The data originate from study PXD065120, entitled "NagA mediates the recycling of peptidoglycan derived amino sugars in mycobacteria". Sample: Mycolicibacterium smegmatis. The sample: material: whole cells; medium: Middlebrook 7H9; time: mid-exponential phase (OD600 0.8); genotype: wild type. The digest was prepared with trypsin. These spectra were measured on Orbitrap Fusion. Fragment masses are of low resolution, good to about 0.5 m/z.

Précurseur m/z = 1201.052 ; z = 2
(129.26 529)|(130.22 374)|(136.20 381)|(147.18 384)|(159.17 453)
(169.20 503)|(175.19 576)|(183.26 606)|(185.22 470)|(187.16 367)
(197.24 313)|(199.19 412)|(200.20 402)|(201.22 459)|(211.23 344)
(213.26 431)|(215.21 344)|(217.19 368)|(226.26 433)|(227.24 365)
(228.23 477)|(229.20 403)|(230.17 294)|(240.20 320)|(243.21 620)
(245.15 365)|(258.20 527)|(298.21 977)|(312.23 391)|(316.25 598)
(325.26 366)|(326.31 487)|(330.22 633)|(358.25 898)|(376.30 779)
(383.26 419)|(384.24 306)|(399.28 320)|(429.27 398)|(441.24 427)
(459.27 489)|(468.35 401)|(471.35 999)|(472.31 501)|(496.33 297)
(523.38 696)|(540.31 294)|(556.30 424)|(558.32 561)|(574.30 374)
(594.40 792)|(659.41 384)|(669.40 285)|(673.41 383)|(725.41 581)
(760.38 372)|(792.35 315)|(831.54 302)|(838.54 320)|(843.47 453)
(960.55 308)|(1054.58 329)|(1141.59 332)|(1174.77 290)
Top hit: VSELEDLTEDESSELMAFTQK
Probability correct: 0.99
PTMs: none
Chemical formula: C101H161N23O42S
Monoisotopic mass: 2400.0890 Da
Share of listed intensity explained: 30%
Bond coverage: 13 of 20
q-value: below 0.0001
From protein: Histidine triad (HIT) protein (MSMEI_2858, I7G0X1)
Position in protein: 94-114
Species: Mycolicibacterium smegmatis
Stretches of unproven order: V1-S2, L7-E11, S13-E14, T19-Q20
Marked peaks: y1 (147.18); y3 (376.30); y4 (523.38); y5 (594.40); y6 (725.41); y7 (838.54); y9 (1054.58); y10 (1141.59); b2 (187.16); b3 (316.25); b4 (429.27); b5 (558.32); b6 (673.41); b2-H2O (169.20); b3-H2O (298.21); b5-H2O (540.31); a2 (159.17)